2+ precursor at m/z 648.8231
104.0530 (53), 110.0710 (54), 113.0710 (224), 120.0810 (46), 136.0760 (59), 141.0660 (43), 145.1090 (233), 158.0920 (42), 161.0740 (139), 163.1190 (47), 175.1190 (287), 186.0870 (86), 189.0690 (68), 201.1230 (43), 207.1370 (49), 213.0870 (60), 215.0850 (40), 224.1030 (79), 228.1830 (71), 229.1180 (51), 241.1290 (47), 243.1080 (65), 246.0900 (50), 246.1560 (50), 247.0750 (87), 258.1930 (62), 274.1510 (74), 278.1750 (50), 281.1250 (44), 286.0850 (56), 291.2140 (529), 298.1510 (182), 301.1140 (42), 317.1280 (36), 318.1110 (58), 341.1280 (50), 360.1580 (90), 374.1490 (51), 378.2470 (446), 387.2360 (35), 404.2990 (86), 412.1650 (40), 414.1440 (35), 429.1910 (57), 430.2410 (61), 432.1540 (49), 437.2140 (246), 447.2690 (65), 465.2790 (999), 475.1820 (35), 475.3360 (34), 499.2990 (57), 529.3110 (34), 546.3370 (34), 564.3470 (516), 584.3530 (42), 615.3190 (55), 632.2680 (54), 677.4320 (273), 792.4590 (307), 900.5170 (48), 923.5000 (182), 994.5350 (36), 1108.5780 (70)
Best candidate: GMGGAMDLVSSK(itraq4)
Confidence: near certain
Other possibilities: none found
Elemental formula: C50[13C]3H93N14[15N]O18S2 | Monoisotopic mass: 1295.6335 Da | Precursor mass error: -1.5 ppm | Share of listed intensity explained: 62% | Cleavages seen: 10 of 11 | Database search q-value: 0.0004 | Observed mass: 1295.632 Da | Residues the ladder does not order: G1-M2
Peaks accounted for:
* 465.2790 = y3
* 291.2140 = y1
* 564.3470 = y4
* 378.2470 = y2
* 792.4590 = y6
* 677.4320 = y5
* 145.1090 = cleaved tag
* 923.5000 = y7
* 161.0740 = a2
* 360.1580 = int MDL
* 247.0750 = int MD
* 186.0870 = int GGA
* 1108.5780 = y10
* 189.0690 = b2
* 447.2690 = y3-H2O
* 318.1110 = int AMD
* 104.0530 = imm(M)
* 374.1490 = b5
* 229.1180 = int DL
* 246.0900 = b3
* 201.1230 = int DL-CO
* 994.5350 = y8
* 317.1280 = int MGGA
* 546.3370 = y4-H2O

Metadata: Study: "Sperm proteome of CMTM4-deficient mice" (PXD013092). Origin (species): Mus musculus. Recorded for this sample: material: sperm; itraq mix: Cmtm4 knockout and wild type. The digesting enzyme was trypsin. Recorded on Q Exactive.